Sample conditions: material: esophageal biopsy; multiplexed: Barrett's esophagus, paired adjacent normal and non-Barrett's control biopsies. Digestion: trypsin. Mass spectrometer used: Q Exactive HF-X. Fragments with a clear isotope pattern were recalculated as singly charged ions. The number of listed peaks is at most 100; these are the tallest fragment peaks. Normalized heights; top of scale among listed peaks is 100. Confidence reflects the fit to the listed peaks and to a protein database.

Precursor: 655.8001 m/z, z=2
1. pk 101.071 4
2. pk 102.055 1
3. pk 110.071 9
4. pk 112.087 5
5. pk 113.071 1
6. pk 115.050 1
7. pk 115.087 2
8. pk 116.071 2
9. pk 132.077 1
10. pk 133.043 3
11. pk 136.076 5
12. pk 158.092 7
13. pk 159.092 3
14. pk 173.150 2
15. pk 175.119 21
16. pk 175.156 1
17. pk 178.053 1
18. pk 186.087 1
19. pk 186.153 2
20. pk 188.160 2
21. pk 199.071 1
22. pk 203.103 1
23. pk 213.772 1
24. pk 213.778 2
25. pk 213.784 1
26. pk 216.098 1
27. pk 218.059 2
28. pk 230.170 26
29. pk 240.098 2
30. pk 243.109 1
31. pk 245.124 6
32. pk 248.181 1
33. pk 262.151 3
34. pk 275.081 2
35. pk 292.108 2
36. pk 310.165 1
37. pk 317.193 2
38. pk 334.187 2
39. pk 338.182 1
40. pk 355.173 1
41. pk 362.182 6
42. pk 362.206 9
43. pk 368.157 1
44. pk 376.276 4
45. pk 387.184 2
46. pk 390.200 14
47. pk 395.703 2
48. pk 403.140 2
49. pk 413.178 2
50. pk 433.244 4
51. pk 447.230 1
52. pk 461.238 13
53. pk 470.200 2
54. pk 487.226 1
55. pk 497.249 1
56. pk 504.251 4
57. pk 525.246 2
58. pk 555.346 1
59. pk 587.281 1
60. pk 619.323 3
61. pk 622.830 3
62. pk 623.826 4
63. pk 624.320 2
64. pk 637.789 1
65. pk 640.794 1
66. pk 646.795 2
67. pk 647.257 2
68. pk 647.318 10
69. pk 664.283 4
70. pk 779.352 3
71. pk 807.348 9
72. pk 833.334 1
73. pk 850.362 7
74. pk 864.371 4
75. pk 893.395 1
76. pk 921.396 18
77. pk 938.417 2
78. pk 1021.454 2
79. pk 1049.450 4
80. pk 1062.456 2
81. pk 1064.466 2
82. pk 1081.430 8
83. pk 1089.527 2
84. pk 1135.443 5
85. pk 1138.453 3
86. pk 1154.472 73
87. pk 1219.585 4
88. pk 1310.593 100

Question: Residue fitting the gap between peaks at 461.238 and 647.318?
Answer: They sit 186.080 apart, and that matches tryptophan (W) (residue mass 186.079).

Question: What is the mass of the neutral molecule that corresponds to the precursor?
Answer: 1309.586 Da, from (m/z − 1.00728) × 2.

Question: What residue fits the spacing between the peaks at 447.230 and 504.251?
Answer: The gap amounts to 57.021; the matching residue is glycine (G) at residue mass 57.021.

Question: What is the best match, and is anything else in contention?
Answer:
1) (+229.16)-C(+57.02)AWC(+57.02)GGQSR - 0.99

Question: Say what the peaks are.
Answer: 1310.593 (precursor), 230.170 (intact tag), 175.119 (y1), 921.396 (b6), 390.200 (b1), 461.238 (b2), 647.318 (b3), 362.206 (a1), 807.348 (b4), 850.362 (y7), 158.092 (y1-NH3), 245.124 (y2-NH3), 112.087 (imm R-NH3), 664.283 (y6), 101.071 (imm Q), 504.251 (y5), 433.244 (a2), 1049.450 (b7), 864.371 (b5), 619.323 (a3), 262.151 (y2), 779.352 (a4), 159.092 (imm W), 133.043 (imm C(cam)), 403.140 (C(+57.02)GGQ internal), 1021.454 (a7), 646.795 (precursor-H2O^2+), 647.257 (y6-NH3), 275.081 (C(+57.02)GG internal), 893.395 (a6), 447.230 (y4), 833.334 (y7-NH3), 487.226 (y5-NH3), 243.109 (GGQ internal)

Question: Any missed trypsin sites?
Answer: No site was missed.